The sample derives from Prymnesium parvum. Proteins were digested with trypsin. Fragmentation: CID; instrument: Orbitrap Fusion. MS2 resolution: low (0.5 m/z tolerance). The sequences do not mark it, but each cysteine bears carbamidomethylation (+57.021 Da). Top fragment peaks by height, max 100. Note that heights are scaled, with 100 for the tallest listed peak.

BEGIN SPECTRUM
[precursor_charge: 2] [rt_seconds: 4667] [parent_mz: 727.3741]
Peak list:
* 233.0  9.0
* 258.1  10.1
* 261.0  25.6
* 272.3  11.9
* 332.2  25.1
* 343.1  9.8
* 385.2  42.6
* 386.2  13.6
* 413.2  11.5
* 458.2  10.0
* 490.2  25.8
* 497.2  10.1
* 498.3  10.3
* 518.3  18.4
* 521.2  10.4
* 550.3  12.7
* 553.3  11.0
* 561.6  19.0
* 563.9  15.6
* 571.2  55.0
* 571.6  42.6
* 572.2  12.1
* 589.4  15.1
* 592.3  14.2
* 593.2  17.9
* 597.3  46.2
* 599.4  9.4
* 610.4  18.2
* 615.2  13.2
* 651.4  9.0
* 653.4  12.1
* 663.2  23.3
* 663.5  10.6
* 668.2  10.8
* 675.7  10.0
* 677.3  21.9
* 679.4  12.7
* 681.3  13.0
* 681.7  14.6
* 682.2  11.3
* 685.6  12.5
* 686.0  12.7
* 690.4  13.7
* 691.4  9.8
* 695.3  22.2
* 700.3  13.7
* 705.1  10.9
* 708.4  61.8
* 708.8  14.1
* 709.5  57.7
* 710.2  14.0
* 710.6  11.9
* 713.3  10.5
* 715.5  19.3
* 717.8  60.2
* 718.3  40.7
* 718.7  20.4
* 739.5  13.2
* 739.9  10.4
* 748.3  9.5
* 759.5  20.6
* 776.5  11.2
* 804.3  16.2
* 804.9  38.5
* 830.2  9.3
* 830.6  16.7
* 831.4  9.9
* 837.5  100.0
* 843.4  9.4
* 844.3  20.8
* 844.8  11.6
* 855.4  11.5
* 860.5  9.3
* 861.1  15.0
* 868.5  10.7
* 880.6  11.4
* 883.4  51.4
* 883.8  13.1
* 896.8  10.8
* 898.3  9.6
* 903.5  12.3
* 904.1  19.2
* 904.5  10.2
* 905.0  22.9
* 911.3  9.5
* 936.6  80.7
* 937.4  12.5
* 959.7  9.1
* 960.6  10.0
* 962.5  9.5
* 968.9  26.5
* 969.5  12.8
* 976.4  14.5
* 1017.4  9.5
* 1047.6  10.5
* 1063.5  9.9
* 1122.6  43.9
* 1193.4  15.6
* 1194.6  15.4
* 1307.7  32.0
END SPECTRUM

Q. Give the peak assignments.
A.
mz,ion
233.0,a2
261.0,b2
332.2,b3
490.2,a4
518.3,b4
571.2,y5
597.3,y10++
690.4,y6-H2O
708.4,y6
718.3,precursor-H2O++
837.5,y7
883.4,b7
936.6,y8
1063.5,b9-H2O
1122.6,y9
1307.7,b11

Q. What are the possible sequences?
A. MEAWVEHPTLLK
Chance of being right: 99%

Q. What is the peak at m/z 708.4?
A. The peak at m/z 708.4 comes from y6, that is, the last 6 residues (HPTLLK), charge 1+.

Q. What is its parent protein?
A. Aconitate hydratase B (AB1Y20_016560, A0AB34IB11), residues 673 to 684.